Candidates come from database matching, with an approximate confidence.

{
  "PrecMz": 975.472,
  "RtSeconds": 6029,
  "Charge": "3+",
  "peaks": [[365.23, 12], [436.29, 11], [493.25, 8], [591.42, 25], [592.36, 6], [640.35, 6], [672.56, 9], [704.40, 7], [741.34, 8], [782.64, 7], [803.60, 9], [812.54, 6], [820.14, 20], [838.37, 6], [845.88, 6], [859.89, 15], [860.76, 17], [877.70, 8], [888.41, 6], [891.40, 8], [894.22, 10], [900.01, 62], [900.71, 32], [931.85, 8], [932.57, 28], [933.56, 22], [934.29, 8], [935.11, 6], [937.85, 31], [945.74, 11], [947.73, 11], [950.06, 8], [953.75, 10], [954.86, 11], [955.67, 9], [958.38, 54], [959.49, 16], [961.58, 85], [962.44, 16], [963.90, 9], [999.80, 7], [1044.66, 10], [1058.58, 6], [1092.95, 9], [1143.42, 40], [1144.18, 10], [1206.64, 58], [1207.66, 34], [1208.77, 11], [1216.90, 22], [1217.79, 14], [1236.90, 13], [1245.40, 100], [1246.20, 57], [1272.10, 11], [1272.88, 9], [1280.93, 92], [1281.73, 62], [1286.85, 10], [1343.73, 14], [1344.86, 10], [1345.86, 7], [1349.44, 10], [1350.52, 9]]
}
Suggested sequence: [+43.0058]-AIHAGFTSVMIDASHHPFEENVATTAK, 85%
Elemental formula: C128H194N36O41S
Matched intensity: 48%
Cleavages seen: 14 of 26
Source protein: Probable fructose-bisphosphate aldolase (fbaA, P13243)
Species: Bacillus subtilis
Measured neutral mass: 2923.394 Da
Identified fragments:
- b3, 365.23
- b4, 436.29
- b5, 493.25
- b6, 640.35
- y12^2, 672.56
- y7, 704.40
- b15-H2O^2, 782.64
- y15^2, 820.14
- b16^2, 859.89
- y16^2, 877.70
- y25^3, 900.01
- y17^2, 934.29
- y26^3, 937.85
- y18^2, 999.80
- b10, 1058.58
- y20^2, 1092.95
- y21^2, 1143.42
- y11, 1206.64
- y11 iso1, 1207.66
- y22^2, 1216.90
- y23^2, 1245.40
- y24^2, 1280.93
- b12, 1286.85
- y12, 1343.73
- y12 iso1, 1344.86
- y25^2, 1349.44

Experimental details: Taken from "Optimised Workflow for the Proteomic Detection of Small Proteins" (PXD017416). In terms of species, the sample is from Bacillus subtilis subsp. subtilis str. 168. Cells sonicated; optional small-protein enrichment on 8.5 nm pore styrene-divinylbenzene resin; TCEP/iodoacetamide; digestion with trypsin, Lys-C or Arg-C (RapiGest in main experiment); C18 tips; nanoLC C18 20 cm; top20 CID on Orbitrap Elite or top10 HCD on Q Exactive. Experimental condition: strain: 168 trp+; material: cells; extract: Lys-C digest; method: LTQ Orbitrap Elite, CID. The digestion used trypsin. Which fragmentation method? CID. Fragment tolerance: 0.5 m/z.